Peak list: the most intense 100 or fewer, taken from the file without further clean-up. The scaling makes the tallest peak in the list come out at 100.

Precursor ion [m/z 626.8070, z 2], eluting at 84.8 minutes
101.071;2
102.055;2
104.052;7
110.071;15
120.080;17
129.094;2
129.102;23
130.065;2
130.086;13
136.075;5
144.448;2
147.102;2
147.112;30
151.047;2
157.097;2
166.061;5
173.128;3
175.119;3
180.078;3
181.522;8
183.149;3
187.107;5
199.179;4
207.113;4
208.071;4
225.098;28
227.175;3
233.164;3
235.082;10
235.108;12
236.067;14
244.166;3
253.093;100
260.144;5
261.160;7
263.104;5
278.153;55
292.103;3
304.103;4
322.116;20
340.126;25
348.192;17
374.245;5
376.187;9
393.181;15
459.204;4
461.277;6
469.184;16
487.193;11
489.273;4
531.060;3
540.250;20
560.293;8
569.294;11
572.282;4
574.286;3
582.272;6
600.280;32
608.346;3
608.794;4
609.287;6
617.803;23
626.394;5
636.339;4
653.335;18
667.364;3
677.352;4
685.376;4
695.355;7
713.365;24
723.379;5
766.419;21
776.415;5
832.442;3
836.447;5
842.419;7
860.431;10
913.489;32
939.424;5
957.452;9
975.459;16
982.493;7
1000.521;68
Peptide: DHSFLLFDMK, 99%
Modifications: none
Chemical formula: C58H85N13O16S
Error: +2.9 ppm
Matched intensity: 84%
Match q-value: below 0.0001
Protein match: Uncharacterized protein (TGME49_256840, S8F3I2)
Protein positions: 443-452
Species: Toxoplasma gondii
Precursor neutral mass: 1251.599 Da
Peaks accounted for: 104.05 imm. M, 110.07 imm. H, 120.08 imm. F, 129.10 y1-18, 130.09 y1-17, 147.11 y1, 199.18 internal LL-28, 207.11 internal SF-28, 225.10 a2, 227.18 internal LL, 233.16 internal FL-28, 235.08 b2-18, 235.11 internal SF, 253.09 b2, 260.14 y2-18, 261.16 internal FL, 263.10 internal FD, 278.15 y2, 322.12 b3-18, 340.13 b3, 348.19 internal SFL, 374.25 internal FLL, 376.19 internal LFD, 393.18 y3, 461.28 internal SFLL, 469.18 b4-18, 487.19 b4, 489.27 internal LLFD, 540.25 y4, 560.29 y9-18(2+), 569.29 y9(2+), 572.28 a5, 582.27 b5-18, 600.28 b5, 617.80 precursor-18(2+), 653.34 y5, 695.36 b6-18, 713.37 b6, 766.42 y6, 832.44 a7, 842.42 b7-18, 860.43 b7, 913.49 y7, 957.45 b8-18, 975.46 b8, 1000.52 y8

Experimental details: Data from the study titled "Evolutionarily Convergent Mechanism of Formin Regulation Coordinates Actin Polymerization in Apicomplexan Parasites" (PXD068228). Organism: Toxoplasma gondii ME49. The study asks how formin 1 (FRM1) in Toxoplasma gondii is positioned at the parasite apex and regulated during the switch from intracellular replication to motility. Proteins bound to beads, likely co-purifying with FRM1, were identified by mass spectrometry; this revealed a complex with a protein methyltransferase. Conditions of this sample: strain: ME49; extract: in-gel tryptic digest. The sample was digested using trypsin. The measurements were made on Orbitrap Eclipse.